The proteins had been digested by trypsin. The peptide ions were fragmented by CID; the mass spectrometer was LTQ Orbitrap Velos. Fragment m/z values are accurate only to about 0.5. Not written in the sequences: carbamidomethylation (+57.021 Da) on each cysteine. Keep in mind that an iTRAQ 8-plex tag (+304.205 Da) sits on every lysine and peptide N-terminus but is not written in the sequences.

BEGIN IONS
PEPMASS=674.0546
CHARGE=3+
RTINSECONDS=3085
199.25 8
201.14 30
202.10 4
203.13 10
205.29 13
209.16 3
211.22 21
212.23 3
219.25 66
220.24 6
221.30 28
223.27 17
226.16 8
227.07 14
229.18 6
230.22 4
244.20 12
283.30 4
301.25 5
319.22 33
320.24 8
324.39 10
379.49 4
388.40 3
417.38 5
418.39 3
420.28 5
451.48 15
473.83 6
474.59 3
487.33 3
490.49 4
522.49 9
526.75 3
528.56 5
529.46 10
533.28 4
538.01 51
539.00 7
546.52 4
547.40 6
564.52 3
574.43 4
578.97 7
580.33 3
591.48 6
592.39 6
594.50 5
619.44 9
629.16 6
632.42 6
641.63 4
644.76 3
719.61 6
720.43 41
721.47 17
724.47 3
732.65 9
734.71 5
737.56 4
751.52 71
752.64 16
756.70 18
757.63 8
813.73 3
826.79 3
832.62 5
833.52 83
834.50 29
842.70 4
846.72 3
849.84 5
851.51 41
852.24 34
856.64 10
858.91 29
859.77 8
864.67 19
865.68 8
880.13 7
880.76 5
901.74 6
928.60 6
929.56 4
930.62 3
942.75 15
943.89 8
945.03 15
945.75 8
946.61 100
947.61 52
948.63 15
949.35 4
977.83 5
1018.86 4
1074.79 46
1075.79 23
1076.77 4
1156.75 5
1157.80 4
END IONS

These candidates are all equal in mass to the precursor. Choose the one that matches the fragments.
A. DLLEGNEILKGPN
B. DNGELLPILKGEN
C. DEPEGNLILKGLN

It's B: DNGELLPILKGEN.

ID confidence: firm
What each peak is: 244.20 = y2-H2O, 301.25 = y3-H2O, 319.22 = y3, 420.28 = b1, 473.83 = b6²⁺, 522.49 = b7²⁺, 538.01 = y7²⁺, 591.48 = b3, 594.50 = y8²⁺, 720.43 = b4, 721.47 = b4 isotope, 751.52 = y4, 752.64 = y4 isotope, 833.52 = b5, 834.50 = b5 isotope, 851.51 = b10²⁺, 864.67 = y5, 865.68 = y5 isotope, 880.13 = b11²⁺, 928.60 = b6-H2O, 945.03 = b12²⁺, 946.61 = b6, 947.61 = b6 isotope, 977.83 = y6, 1074.79 = y7, 1075.79 = y7 isotope, 1156.75 = b8, 1157.80 = b8 isotope